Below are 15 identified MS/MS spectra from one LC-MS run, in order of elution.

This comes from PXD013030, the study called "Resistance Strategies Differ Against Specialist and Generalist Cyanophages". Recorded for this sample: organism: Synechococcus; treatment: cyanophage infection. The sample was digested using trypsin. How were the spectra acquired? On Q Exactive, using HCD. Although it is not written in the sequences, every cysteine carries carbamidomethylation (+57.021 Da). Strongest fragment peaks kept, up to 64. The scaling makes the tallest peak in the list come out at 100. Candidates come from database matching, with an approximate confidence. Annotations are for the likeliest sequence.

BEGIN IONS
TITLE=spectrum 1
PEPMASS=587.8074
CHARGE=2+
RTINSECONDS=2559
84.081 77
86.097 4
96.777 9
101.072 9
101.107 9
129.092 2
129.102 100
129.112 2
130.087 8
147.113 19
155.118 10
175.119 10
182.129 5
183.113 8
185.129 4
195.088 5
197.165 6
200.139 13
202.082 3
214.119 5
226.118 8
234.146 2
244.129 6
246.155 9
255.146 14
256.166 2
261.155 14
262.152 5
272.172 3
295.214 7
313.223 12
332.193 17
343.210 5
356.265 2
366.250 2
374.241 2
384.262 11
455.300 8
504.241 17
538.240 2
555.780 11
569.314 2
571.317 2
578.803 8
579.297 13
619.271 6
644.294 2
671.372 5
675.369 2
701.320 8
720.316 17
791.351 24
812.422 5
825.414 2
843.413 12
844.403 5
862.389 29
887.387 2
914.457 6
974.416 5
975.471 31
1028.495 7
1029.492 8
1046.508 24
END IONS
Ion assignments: y1 +K (147.113), y2 +N (261.155), y3 +A (332.193), y5 +GD (504.241), y6 +D (619.271), y7 +T (720.316), y8 +A (791.351), y9 +A (862.389), y10 +L (975.471), y11 +A (1046.508), b2 +KA (200.139), b3 +L (313.223), b4 +A (384.262), b5 +A (455.300), b7 +TD (671.372), b9 +GD (843.413), b10 +A (914.457), b11 +N (1028.495), y1-H2O (129.102), y1-NH3 (130.087), y2-NH3 (244.129), y11-NH3 (1029.492), b2-H2O (182.129), b2-NH3 (183.113), b3-H2O (295.214), b4-H2O (366.250), b9-H2O (825.414), a1 (101.107), a4 (356.265), precursor-H2O++ (578.803), precursor-NH3++ (579.297), internal AL (185.129), internal ALA (256.166), imm. K-NH3 (84.081), imm. L/I (86.097)
Best hit: KALAATDGDANK - 0.99
Calculated mass: 1173.5990 Da
Cleavages seen: 10 of 11
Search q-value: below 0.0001
Residues the ladder does not order: G8-D9

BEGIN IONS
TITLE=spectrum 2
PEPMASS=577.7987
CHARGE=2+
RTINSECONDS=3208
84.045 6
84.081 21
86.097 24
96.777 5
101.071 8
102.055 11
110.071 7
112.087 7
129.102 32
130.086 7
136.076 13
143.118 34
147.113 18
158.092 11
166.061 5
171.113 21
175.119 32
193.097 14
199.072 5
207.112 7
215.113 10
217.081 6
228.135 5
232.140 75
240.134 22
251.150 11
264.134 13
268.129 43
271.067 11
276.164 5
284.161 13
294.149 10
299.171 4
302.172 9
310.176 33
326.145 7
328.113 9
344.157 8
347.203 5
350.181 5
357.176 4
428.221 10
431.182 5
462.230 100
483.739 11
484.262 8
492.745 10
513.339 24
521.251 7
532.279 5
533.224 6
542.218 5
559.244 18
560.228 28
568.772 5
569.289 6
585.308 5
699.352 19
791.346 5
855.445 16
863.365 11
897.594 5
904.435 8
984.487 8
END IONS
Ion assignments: y1 +R (175.119), y2 +T (276.164), y3 +A (347.203), y4 +H (484.262), y5 +T (585.308), y6 +N (699.352), y6++ (350.181), y8 +GV (855.445), y8++ (428.221), y9 +E (984.487), y9++ (492.745), b2 +GL (171.113), b4 +EG (357.176), y1-NH3 (158.092), y9-H2O++ (483.739), a2 (143.118), precursor-NH3++ (569.289), imm. E-H2O (84.045), imm. L/I (86.097), imm. E (102.055), imm. H (110.071), imm. R-NH3 (112.087)
Best hit: GLEGVNTHATR - 0.99
Calculated mass: 1153.5840 Da
Cleavages seen: 9 of 10
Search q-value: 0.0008
Residues the ladder does not order: G1-L2

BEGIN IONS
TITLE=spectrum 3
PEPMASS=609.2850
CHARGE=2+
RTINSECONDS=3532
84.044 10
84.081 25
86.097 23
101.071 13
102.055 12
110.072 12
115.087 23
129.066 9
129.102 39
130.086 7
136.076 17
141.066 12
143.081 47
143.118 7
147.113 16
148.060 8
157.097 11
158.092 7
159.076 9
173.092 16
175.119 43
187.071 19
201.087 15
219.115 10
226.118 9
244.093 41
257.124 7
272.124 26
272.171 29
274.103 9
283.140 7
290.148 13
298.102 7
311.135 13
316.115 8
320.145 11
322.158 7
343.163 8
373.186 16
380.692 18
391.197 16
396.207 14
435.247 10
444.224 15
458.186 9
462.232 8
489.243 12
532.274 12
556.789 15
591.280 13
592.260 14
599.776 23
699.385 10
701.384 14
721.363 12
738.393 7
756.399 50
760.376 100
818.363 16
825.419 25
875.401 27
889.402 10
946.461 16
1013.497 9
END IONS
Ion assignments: y1 +R (175.119), y7 (760.376), y7++ (380.692), y8 +D (875.401), b2 +AA (143.081), b3 +E (272.124), b4 +A (343.163), b5 +D (458.186), y1-NH3 (158.092), a2 (115.087), internal EAD-H2O (298.102), internal EAD (316.115), imm. E-H2O (84.044), imm. Q (101.071), imm. E (102.055)
Best hit: AAEADPSQAAMR - 0.90
Calculated mass: 1216.5506 Da
Cleavages seen: 5 of 11
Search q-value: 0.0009
Residues the ladder does not order: P6-M11

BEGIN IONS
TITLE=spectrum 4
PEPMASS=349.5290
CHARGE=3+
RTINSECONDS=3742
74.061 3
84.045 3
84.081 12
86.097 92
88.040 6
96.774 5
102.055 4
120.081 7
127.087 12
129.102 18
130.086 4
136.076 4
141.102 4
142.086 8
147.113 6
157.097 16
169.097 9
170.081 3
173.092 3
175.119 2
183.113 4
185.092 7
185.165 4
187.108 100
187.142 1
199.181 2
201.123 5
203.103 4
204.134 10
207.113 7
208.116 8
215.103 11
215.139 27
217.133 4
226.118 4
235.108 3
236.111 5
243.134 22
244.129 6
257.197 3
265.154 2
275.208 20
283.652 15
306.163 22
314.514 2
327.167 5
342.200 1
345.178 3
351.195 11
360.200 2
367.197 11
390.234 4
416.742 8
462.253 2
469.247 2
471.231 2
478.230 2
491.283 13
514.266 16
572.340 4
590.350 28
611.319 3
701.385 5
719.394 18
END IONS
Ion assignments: y1 +K (147.113), y1++ (74.061), y2 +K (275.208), y3 +D (390.234), y4 +T (491.283), y5 +V (590.350), y6 +E (719.394), y6++ (360.200), y7++ +I (416.742), b2 +DV (215.103), y1-H2O (129.102), y1-NH3 (130.086), y2-H2O (257.197), y5-H2O (572.340), y6-H2O (701.385), y6-H2O++ (351.195), a1 (88.040), a2 (187.108), internal VT-H2O (183.113), internal VT (201.123), internal IE-CO (215.139), internal IE (243.134), internal DK (244.129), internal TDK-H2O (327.167), internal VIE (342.200), internal TDK (345.178), imm. E-H2O (84.045), imm. K-NH3 (84.081), imm. L/I (86.097), imm. E (102.055)
Best hit: DVIEVTDKK - 0.99
Calculated mass: 1045.5655 Da
Cleavages seen: 7 of 8
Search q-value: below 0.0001
Residues the ladder does not order: D1-V2

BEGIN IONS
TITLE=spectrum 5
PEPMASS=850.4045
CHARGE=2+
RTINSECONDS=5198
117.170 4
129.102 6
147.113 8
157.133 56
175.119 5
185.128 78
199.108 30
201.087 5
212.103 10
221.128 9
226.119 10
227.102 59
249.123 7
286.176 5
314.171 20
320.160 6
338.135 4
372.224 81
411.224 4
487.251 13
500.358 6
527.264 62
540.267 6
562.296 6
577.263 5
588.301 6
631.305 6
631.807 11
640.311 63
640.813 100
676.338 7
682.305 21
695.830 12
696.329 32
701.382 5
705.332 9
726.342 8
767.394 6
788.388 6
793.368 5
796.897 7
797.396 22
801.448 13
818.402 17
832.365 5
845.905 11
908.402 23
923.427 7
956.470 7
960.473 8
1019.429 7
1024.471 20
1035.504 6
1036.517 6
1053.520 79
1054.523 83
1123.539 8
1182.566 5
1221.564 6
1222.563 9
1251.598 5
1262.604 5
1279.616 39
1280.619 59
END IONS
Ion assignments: y1 +R (175.119), y7 (923.427), y8 +T (1024.471), y9 +V (1123.539), y10 +Q (1251.598), y12++ +AE (726.342), b2 +TF (249.123), b3 +A (320.160), b5 +EQ (577.263), y8-CH4SO (960.473), y11-NH3++ (682.305), a2 (221.128), precursor-CH4SO++ (818.402)
Best hit: TFAEQVTTEEM[Oxidation]NKR - 0.90
Calculated mass: 1698.7883 Da
Cleavages seen: 7 of 13
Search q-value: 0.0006
Residues the ladder does not order: T1-F2, T8-K13

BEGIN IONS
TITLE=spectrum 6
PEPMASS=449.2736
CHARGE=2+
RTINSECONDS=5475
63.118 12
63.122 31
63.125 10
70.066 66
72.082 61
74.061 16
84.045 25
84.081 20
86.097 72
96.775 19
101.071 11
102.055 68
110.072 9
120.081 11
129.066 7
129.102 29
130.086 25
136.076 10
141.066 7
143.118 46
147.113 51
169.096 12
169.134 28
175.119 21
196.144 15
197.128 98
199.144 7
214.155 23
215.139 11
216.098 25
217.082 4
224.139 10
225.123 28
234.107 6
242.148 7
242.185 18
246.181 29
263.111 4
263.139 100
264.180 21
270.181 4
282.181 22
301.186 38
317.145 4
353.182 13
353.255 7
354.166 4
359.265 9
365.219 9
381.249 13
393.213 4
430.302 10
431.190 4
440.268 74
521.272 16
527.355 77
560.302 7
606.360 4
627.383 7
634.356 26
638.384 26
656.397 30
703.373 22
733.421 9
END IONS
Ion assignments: y1 +K (147.113), y2 +V (246.181), y3 +L (359.265), y4 +A (430.302), y5 +P (527.355), y5++ (264.180), y6 +E (656.397), b2 +QL (242.148), y1-H2O (129.102), y1-NH3 (130.086), y6-H2O (638.384), b2-H2O (224.139), b2-NH3 (225.123), b3-H2O (353.182), b3-NH3 (354.166), b5-H2O (521.272), b6-H2O (634.356), b7-H2O (733.421), a1 (101.071), a2 (214.155), precursor-H2O++ (440.268), internal PA (169.096), internal PAL (282.181), internal PALV (381.249), imm. P (70.066), imm. V (72.082), imm. E-H2O (84.045), imm. K-NH3 (84.081), imm. L/I (86.097), imm. E (102.055)
Best hit: QLEPALVK - 0.99
Calculated mass: 896.5331 Da
Cleavages seen: 6 of 7
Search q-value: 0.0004
Residues the ladder does not order: Q1-L2

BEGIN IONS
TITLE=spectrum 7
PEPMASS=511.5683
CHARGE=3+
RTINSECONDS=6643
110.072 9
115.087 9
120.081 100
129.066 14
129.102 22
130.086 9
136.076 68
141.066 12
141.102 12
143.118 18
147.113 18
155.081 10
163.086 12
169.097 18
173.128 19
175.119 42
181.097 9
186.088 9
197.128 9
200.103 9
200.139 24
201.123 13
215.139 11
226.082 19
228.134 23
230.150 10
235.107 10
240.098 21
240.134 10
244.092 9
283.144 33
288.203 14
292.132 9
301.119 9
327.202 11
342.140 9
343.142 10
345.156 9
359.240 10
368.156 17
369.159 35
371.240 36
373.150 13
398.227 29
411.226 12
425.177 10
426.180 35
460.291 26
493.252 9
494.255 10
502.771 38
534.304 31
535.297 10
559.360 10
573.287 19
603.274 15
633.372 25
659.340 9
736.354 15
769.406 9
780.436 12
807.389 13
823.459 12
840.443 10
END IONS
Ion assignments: y1 +R (175.119), y5 (573.287), y6 +Y (736.354), y7 +A (807.389), y11-NH3++ (603.274), a2 (283.144), internal AYG (292.132), imm. H (110.072), imm. F (120.081), imm. Y (136.076)
Best hit: FYQDTAAYGHFGR - 0.90
Calculated mass: 1531.6844 Da
Cleavages seen: 4 of 12
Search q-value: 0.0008
Residues the ladder does not order: F1-A6, G9-G12

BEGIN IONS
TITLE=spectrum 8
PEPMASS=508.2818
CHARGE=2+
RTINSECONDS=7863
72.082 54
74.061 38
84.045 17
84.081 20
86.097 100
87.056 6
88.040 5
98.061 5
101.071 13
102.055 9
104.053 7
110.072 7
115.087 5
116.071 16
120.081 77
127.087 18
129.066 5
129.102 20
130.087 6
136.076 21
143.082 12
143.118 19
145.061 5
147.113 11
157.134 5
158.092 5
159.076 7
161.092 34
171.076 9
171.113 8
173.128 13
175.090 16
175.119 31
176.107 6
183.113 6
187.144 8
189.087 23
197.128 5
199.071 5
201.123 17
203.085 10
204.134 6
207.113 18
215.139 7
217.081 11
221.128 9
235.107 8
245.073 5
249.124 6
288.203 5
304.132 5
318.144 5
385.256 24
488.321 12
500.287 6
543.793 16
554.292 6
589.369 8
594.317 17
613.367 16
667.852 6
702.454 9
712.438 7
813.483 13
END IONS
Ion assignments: y1 +R (175.119), y2 +I (288.203), y3 +P (385.256), y4 +D (500.287), y5 +L (613.367), y6 +V (712.438), y7 +T (813.483), b2 +AM (203.085), b3 +T (304.132), y1-NH3 (158.092), a2 (175.090), imm. V (72.082), imm. T (74.061), imm. L/I (86.097), imm. D (88.040), imm. M (104.053)
Best hit: AMTVLDPIR - 0.99
Calculated mass: 1014.5532 Da
Cleavages seen: 7 of 8
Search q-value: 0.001
Residues the ladder does not order: A1-M2

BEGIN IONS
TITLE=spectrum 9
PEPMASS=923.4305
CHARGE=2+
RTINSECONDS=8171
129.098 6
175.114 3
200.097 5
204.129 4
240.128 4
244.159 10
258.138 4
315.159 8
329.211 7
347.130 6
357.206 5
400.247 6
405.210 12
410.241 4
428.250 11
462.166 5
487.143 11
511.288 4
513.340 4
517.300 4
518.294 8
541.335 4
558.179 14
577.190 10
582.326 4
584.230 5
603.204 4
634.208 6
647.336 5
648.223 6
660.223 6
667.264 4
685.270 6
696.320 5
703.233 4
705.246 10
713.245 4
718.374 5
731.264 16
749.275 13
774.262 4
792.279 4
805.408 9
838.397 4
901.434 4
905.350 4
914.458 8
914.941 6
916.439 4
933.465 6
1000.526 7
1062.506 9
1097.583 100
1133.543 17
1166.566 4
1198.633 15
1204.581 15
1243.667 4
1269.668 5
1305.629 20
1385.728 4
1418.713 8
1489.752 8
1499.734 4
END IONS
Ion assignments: y5 (517.300), y10 (1000.526), y11 +P (1097.583), y12 +T (1198.633), y13 +A (1269.668), y15 +DD (1499.734), b5 (462.166), b6 +D (577.190), b7 +A (648.223), b8 +T (749.275), b7-CH4SO (584.230), b8-H2O (731.264)
Best hit: AGAM[Oxidation]DDATPPSDAIDAALK - 0.90
Calculated mass: 1844.8462 Da
Cleavages seen: 7 of 18
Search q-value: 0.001
Residues the ladder does not order: A1-M4, P10-I14, D15-K19

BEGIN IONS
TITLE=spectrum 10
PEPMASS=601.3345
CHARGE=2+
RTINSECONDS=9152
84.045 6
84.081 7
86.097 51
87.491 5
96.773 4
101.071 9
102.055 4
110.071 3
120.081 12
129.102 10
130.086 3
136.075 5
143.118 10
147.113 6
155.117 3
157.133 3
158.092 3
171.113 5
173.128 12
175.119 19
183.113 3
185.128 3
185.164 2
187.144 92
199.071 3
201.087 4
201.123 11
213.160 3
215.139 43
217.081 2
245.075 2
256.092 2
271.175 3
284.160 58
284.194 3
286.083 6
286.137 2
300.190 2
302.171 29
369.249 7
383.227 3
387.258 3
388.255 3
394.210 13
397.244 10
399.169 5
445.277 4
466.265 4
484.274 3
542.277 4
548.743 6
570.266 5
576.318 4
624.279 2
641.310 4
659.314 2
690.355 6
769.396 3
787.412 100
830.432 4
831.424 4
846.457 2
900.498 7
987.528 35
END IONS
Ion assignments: y1 +K (147.113), y4 +GLA (388.255), y5 +G (445.277), y6 +M (576.318), y7 +N (690.355), y8 +P (787.412), y8++ (394.210), y9 +I (900.498), y10 +S (987.528), b2 +TL (215.139), b3 +S (302.171), y1-H2O (129.102), y1-NH3 (130.086), y2-NH3 (201.123), b3-H2O (284.160), b4-H2O (397.244), a2 (187.144), internal GL-CO (143.118), internal LA-CO (157.133), internal GL (171.113), internal LA (185.128), imm. K-NH3 (84.081), imm. L/I (86.097)
Best hit: TLSIPNMGGLAK - 0.99
Calculated mass: 1200.6536 Da
Cleavages seen: 8 of 11
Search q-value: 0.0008
Residues the ladder does not order: T1-L2, G9-A11

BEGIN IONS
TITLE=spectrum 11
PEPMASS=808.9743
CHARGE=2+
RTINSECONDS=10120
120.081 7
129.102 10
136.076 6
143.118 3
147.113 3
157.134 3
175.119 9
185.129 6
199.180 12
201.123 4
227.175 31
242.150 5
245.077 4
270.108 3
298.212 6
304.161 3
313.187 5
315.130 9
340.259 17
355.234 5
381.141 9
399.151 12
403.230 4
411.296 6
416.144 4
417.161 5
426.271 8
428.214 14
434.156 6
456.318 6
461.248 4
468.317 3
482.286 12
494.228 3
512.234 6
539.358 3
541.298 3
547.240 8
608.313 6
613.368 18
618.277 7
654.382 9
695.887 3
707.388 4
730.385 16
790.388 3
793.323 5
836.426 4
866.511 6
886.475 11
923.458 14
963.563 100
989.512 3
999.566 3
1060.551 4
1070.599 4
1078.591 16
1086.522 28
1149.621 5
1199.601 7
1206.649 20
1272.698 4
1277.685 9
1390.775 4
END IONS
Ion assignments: y1 +R (175.119), y2 +E (304.161), y3 +V (403.230), y5 +PI (613.368), y8 +GPV (866.511), y9 +P (963.563), y9++ (482.286), y10 +D (1078.591), y11 +A (1149.621), y12 +G (1206.649), y13 +A (1277.685), y14 +L (1390.775), y14++ (695.887), b2 +LL (227.175), b3 +L (340.259), b4 +A (411.296), b5 +G (468.317), b6 +A (539.358), b7 +D (654.382), a2 (199.180), internal LA-CO (157.134), internal LA (185.129), internal LAG (242.150), internal DPG (270.108), internal LLA (298.212), internal LAGA (313.187), internal AGAD (315.130), internal LLAG (355.234)
Best hit: LLLAGADPGPVPIVER - 0.99
Calculated mass: 1615.9297 Da
Cleavages seen: 11 of 15
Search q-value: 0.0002
Residues the ladder does not order: G9-V11, P12-I13
Probable second peptide in the scan: EDATIYSEVFATNR (2+, m/z 808.38): b2 (245.077), b4 (417.161), y4 (461.248), y5 (608.313), y6 (707.388), y7 (836.426), y8 (923.458), y9 (1086.522), y10 (1199.601)

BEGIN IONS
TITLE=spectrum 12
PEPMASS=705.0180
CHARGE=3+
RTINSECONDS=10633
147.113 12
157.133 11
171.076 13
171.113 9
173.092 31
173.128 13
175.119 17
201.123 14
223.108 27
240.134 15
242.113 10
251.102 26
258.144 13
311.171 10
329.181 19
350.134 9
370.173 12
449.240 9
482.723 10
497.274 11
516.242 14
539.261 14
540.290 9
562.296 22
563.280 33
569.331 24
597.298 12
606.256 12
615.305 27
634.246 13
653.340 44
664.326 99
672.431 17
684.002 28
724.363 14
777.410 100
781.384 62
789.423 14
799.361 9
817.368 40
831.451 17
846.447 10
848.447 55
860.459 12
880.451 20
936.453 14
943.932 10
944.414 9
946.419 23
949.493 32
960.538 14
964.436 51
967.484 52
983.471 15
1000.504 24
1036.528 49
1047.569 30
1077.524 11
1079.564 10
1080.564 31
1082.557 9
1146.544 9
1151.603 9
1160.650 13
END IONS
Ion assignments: y1 +K (147.113), y4 +NST (449.240), y5 +N (563.280), y6 +T (664.326), y7 +I (777.410), y8 +A (848.447), y9 +T (949.493), y10 +S (1036.528), b2 +TA (173.092), b6 (516.242), b7 +V (615.305), b9 +SD (817.368), b10 +F (964.436), b11 +L (1077.524), b5-H2O (370.173), b7-H2O (597.298), b9-H2O (799.361), b10-H2O (946.419), b12-H2O (1146.544), internal LS-CO (173.128), internal LS (201.123), internal ITN-H2O (311.171), internal ITN (329.181), internal SDF (350.134)
Best hit: TAGSAQVSDFLSTAITNNSTK - 0.99
Calculated mass: 2112.0335 Da
Cleavages seen: 13 of 20
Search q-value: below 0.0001
Residues the ladder does not order: T1-A2, G3-Q6, S8-D9, N18-T20

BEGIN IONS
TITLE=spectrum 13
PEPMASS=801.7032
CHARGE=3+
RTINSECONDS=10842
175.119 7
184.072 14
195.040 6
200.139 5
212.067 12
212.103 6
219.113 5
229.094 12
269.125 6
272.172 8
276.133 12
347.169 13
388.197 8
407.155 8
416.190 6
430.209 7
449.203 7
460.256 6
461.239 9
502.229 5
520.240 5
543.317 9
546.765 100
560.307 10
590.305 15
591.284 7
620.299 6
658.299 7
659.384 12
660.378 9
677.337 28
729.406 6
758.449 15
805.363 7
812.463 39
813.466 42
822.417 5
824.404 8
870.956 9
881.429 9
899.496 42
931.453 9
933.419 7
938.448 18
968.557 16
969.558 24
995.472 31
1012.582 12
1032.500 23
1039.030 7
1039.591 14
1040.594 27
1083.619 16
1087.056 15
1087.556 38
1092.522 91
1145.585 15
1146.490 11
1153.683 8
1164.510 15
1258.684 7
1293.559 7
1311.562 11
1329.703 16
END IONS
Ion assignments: y1 +R (175.119), y2 +P (272.172), y6 (590.305), y7 +S (677.337), y8 +F (824.404), y9 +G (881.429), y10 +G (938.448), y11 +G (995.472), y12 +P (1092.522), y12++ (546.765), y13++ +F (620.299), b5 (430.209), b9 (658.299), b10 +F (805.363), b11 +Q (933.419), b14 +SSG (1164.510), b14-H2O (1146.490), b15-H2O (1293.559), internal GGP (212.103), internal GGGG (229.094), internal PGGG (269.125), internal PGGGF (416.190)
Best hit: FGGPAGGGGFQSSGFPGGGFSGGGFPR - 0.99
Calculated mass: 2402.0828 Da
Cleavages seen: 14 of 26
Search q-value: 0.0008
Residues the ladder does not order: F1-A5, S12-G14, G22-F25
Probable second peptide in the scan: YGADIALPLDQLSAR (2+, m/z 801.93): b4 (407.155), b5 (520.240), y8 (899.496), y9 (1012.582), y10 (1083.619)

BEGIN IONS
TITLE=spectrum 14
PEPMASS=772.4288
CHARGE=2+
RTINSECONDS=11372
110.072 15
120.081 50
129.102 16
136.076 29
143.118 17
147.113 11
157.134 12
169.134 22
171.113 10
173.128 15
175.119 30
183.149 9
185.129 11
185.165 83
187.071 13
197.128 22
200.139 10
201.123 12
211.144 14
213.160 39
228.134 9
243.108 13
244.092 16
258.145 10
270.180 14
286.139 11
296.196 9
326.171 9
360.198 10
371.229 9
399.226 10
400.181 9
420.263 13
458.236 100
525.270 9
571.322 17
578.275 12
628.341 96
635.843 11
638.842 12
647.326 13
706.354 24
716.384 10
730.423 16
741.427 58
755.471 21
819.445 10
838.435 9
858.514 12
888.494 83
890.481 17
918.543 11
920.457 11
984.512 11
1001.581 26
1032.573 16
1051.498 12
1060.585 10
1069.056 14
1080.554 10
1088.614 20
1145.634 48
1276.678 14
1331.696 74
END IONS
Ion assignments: y1 +R (175.119), y4 +PGE (458.236), y5 +L (571.322), y6 +G (628.341), y7 +L (741.427), y8 +F (888.494), y9 +L (1001.581), y10 +S (1088.614), y11 +G (1145.634), y13 +GE (1331.696), b2 +LV (213.160), b3 +G (270.180), b4 +E (399.226), b6-H2O (525.270), a2 (185.165), a4 (371.229), internal LG-CO (143.118), internal LG (171.113), internal SL-CO (173.128), internal LP-CO (183.149), internal GE (187.071), internal SL (201.123), internal LP (211.144), internal GEG (244.092), internal GSL (258.145), internal VGE (286.139), imm. F (120.081)
Best hit: LVGEGSLFLGLPGER - 0.99
Calculated mass: 1542.8406 Da
Cleavages seen: 11 of 14
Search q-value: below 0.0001
Residues the ladder does not order: L1-V2, P12-E14

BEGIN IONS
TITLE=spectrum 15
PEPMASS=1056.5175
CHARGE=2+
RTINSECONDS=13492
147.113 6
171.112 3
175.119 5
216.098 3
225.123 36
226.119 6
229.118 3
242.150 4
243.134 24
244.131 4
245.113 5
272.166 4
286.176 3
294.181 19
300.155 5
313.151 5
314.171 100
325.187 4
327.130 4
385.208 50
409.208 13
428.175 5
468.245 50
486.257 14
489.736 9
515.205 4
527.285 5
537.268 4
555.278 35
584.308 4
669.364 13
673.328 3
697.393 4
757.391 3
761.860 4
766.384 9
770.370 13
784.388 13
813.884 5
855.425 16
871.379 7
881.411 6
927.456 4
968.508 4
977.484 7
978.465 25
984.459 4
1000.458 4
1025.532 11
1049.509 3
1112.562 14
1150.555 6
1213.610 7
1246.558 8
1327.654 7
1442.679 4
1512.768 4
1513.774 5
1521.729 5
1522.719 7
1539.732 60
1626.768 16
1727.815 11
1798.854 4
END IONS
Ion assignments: y1 +K (147.113), y2 +F (294.181), y3 +D (409.208), y5 +IF (669.364), y6 +D (784.388), y7 +A (855.425), y8 +L (968.508), y9 +G (1025.532), y10 +S (1112.562), y11 +T (1213.610), y12 +N (1327.654), y13 +D (1442.679), y14 +P (1539.732), y14++ (770.370), y15 +S (1626.768), y15++ (813.884), y16 +T (1727.815), y17 +A (1798.854), b2 +[Acetyl]-TV (243.134), b3 +A (314.171), b4 +A (385.208), b5 +T (486.257), b10 (1000.458), y6-H2O (766.384), y14-H2O (1521.729), y14-NH3 (1522.719), y14-NH3++ (761.860), b2-H2O (225.123), b5-H2O (468.245), b6-H2O (555.278), a3 (286.176), internal VA (171.112), internal NT (216.098), internal AAT-H2O (226.119), internal DI (229.118), internal VAA (242.150), internal AAT (244.131), internal LAD (300.155), internal PDN (327.130), internal PDNT (428.175)
Best hit: [Acetyl]-TVAATSPDNTSGLADIFDFK - 0.90
Calculated mass: 2111.0059 Da
Cleavages seen: 17 of 19
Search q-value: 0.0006
Residues the ladder does not order: T1-V2, I16-F17